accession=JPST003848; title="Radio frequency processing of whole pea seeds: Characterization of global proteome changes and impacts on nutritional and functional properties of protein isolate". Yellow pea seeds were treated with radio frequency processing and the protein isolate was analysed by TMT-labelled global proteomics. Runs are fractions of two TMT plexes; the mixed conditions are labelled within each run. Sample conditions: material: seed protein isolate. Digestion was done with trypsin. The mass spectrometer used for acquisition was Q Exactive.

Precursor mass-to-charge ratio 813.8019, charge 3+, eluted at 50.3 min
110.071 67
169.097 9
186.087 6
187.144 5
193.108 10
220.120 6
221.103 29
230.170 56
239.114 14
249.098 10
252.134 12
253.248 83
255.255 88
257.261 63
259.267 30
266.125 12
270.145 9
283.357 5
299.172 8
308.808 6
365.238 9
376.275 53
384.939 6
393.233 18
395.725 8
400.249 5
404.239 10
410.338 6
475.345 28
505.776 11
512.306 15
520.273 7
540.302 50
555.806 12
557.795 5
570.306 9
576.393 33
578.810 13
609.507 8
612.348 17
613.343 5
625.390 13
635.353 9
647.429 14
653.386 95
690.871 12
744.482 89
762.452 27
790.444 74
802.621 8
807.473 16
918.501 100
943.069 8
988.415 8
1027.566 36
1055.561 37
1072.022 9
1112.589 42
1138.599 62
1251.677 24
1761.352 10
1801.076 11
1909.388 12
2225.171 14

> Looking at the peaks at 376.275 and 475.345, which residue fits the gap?
Gap of 99.070 observed, consistent with residue mass 99.068 for valine (V).

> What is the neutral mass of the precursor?
The value is 2438.384 Da, the product of (m/z − 1.00728) and 3.

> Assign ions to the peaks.
376.275 y_1
475.345 y_2
576.393 y_3
647.429 y_4
744.482 y_5
393.233 b_1
540.302 b_2
653.386 b_3
790.444 b_4
395.725 b_4^2+
918.501 b_5
1055.561 b_6
578.810 b_7^2+
635.353 b_8^2+
1138.599 b_7-18
1251.677 b_8-18
690.871 b_9-17^2+
365.238 a_1
512.306 a_2
625.390 a_3
762.452 a_4
1027.566 a_6
169.097 int(PA)
186.087 int(GQ)
221.103 int(HT-18)
239.114 int(HT)
252.134 int(PAT-18)
266.125 int(HQ)
270.145 int(PAT)
299.172 int(QLG)
110.071 Imm-H
230.170 whole tag

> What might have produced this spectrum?
(tmt)-YFLHQHTIQLGQPATVK(tmt)
Probability: 99%

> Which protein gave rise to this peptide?
Proteasome subunit beta (KIW84_050865, A0A9D4WIJ8, Pisum sativum), residues 74 to 90.